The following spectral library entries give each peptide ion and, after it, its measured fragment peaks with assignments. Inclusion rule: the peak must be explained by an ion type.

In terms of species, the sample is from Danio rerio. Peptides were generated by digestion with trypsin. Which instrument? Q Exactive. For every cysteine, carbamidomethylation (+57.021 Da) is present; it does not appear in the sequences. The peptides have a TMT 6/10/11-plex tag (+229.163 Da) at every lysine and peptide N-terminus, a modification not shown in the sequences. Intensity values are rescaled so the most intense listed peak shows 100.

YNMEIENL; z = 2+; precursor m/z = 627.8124
102.055(52) [E immonium]
104.053(6) [M immonium]
136.076(100) [Y immonium]
229.118(5) [y2-17]
230.171(90) [tag ion]
393.234(18) [b1]
479.280(7) [a2]
507.278(52) [b2]
610.323(25) [a3]
638.317(43) [b3]
739.364(51) [a4]
767.360(91) [b4]
880.443(7) [b5]
Confidence: 0.95

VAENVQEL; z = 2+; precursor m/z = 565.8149
101.072(10) [Q immonium]
102.056(5) [E immonium]
132.102(10) [y1]
230.170(34) [tag ion]
243.134(20) [y2-18]
301.244(5) [a1]
329.239(24) [b1]
400.276(33) [b2]
501.324(4) [a3]
529.319(44) [b3]
615.368(23) [a4]
643.361(100) [b4]
714.437(10) [a5]
742.430(13) [b5]
Confidence: 0.99

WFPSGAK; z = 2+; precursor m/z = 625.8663
120.081(6) [F immonium]
159.092(1) [W immonium]
230.170(100) [tag ion]
242.114(1) [internal PSG]
376.276(19) [y1]
388.255(20) [a1]
416.250(38) [b1]
447.313(4) [y2]
504.334(12) [y3]
535.323(10) [a2]
563.318(15) [b2]
591.367(8) [y4]
670.409(3) [y5-18]
688.419(46) [y5]
804.430(1) [b5]
835.488(17) [y6]
Confidence: 0.99